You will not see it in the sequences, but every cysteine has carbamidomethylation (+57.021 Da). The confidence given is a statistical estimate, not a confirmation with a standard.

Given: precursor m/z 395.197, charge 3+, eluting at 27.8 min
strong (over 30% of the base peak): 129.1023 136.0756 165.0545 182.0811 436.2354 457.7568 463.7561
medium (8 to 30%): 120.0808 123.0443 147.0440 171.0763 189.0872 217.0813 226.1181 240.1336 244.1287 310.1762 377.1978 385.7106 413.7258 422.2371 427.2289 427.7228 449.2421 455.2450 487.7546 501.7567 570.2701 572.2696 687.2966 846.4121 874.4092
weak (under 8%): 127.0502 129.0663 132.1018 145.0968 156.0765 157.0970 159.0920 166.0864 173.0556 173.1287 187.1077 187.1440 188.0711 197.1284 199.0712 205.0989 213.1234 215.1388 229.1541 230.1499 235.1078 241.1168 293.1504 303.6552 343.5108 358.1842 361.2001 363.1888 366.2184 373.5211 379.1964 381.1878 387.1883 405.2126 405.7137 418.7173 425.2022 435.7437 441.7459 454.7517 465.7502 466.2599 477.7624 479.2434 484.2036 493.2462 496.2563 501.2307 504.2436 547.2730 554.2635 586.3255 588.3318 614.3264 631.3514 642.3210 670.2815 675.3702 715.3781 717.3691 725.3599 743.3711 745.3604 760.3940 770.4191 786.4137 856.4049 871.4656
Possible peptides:
1. KEENLRTMY, 0.99
Theoretical neutral mass: 1182.5703 Da | Matched intensity: 31% | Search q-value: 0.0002 | Protein: Small ribosomal subunit protein mS22 (MRPS22, P82650) | Residues: 211-219 | Organism: Homo sapiens | Order taken from the database: K1-E3
Fragment annotation: 182.0811 is y1; 570.2701 is y4; 387.1883 is b3; 501.2307 is b4; 770.4191 is b6; 385.7106 is b6^2; 871.4656 is b7; 436.2354 is b7^2; 501.7567 is b8^2; 240.1336 is b2-H2O; 241.1168 is b2-NH3; 484.2036 is b4-NH3; 377.1978 is b6-NH3^2; 427.2289 is b7-H2O^2; 427.7228 is b7-NH3^2; 493.2462 is b8-NH3^2; 230.1499 is a2; 136.0756 is immonium Y

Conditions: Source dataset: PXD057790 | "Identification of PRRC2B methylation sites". The sample material stems from Homo sapiens. Sample details: strain: HEK 293T; extract: chymotrypsin digest. Proteins were subjected to digestion with chymotrypsin. Setup: Q Exactive, HCD.